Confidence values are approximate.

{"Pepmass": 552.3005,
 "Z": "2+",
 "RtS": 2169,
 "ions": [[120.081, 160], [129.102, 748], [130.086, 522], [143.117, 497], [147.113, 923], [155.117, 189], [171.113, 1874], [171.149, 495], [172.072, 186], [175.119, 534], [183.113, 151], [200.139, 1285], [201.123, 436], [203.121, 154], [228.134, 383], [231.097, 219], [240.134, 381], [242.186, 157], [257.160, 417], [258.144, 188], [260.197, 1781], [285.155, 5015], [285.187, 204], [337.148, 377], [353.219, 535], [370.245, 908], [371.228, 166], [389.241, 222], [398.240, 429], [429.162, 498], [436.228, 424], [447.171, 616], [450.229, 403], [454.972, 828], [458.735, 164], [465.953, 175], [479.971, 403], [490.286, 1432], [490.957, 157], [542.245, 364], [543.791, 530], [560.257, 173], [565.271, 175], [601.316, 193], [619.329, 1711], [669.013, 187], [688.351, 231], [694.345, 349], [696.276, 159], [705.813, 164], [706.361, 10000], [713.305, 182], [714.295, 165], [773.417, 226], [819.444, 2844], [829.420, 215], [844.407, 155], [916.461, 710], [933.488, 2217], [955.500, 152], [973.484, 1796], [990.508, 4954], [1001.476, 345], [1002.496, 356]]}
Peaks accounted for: 129.102 = y1-18 | 130.086 = y1-17 | 143.117 = a2 | 147.113 = y1 | 171.113 = b2 | 172.072 = internal GN | 183.113 = internal LS-18 | 200.139 = internal NL-28 | 201.123 = internal LS | 228.134 = internal NL | 231.097 = internal ET | 242.186 = y2-18 | 257.160 = a3 | 260.197 = y2 | 285.155 = b3 | 370.245 = a4 | 371.228 = y3-18 | 389.241 = y3 | 398.240 = b4 | 447.171 = internal SETE | 458.735 = y8-17^2+ | 490.286 = y4 | 543.791 = parent-17^2+ | 601.316 = y5-18 | 619.329 = y5 | 688.351 = y6-18 | 706.361 = y6 | 819.444 = y7 | 844.407 = b8 | 916.461 = y8-17 | 933.488 = y8 | 973.484 = y9-17 | 990.508 = y9
Best hit: LGNLSETELK - 99%
Modified residues: none
Share of listed intensity explained: 82%
Species: Homo sapiens
Stretches of unproven order: none

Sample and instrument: Sample species: Homo sapiens. Peptides were fragmented with HCD.